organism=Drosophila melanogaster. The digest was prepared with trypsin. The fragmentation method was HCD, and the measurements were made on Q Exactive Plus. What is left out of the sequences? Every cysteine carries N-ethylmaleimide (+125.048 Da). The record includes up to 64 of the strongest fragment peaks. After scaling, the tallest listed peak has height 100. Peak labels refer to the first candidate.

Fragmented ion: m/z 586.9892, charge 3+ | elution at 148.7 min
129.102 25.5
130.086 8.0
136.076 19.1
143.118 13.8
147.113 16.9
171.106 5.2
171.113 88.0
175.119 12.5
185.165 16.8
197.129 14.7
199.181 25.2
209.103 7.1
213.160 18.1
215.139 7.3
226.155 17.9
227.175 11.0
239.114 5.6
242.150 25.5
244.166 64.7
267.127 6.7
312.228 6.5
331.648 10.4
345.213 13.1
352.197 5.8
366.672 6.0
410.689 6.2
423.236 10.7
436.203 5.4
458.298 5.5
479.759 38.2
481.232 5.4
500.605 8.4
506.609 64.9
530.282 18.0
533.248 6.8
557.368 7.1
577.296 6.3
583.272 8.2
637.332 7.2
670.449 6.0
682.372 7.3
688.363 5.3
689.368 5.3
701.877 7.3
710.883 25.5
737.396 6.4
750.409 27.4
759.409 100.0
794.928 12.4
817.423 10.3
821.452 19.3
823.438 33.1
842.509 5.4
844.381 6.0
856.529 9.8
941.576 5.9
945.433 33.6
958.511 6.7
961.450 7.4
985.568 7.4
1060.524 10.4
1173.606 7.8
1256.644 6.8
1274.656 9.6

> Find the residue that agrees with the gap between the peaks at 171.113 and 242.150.
A gap of 71.037 fits alanine (A), residue mass 71.037.

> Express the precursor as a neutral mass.
The m/z less the proton mass (1.00728), all multiplied by 3, is 1757.946 Da.

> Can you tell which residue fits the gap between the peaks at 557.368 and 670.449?
Observed difference: 113.081. Matching residue: leucine or isoleucine (L/I). Residue mass: 113.084.

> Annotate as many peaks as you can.
129.102  y1-H2O
130.086  y1-NH3
143.118  a2
147.113  y1
171.113  b2
185.165  int LV-CO
197.129  int LT-H2O
213.160  int LV
215.139  int LT
226.155  y2-H2O
242.150  b3
244.166  y2
345.213  y3
458.298  y4
506.609  y14 3+
533.248  int PGSGPH
557.368  y5
637.332  b8
670.449  y6
682.372  y12 2+
701.877  y13-H2O 2+
710.883  y13 2+
750.409  y14-H2O 2+
759.409  y14 2+
794.928  y15 2+
823.438  y16 2+
856.529  y7
985.568  y8

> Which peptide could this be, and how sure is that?
LGAPGSGPHEWLVLTPK - almost certain